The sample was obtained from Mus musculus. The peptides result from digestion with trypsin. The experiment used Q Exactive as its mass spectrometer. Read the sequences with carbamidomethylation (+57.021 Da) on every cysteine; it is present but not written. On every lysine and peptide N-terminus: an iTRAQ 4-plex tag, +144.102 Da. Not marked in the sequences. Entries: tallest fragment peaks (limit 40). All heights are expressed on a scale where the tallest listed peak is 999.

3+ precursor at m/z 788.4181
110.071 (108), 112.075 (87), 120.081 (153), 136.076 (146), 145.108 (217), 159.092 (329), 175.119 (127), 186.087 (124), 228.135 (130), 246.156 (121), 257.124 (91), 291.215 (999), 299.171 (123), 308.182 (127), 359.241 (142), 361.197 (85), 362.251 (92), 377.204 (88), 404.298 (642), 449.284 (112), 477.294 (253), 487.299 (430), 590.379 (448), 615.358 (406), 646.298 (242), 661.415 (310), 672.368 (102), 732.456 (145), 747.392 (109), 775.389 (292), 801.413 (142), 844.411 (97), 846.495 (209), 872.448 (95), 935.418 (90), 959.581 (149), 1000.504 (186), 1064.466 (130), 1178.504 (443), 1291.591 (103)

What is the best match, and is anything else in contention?
TIQQCCENILLNAAWLK
Match confidence: 0.99
Runners-up: none

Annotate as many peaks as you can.
291.215 (y1); 404.298 (y2); 590.379 (y3); 661.415 (y4); 732.456 (y5); 846.495 (y6); 959.581 (y7); 246.156 (b1); 359.241 (b2); 487.299 (b3); 615.358 (b4); 775.389 (b5); 935.418 (b6); 1064.466 (b7); 1178.504 (b8); 1291.591 (b9); 747.392 (a5); 186.087 (NA internal); 228.135 (NI internal); 257.124 (QQ internal); 299.171 (LNA internal); 159.092 (imm. W); 145.108 (tag ion)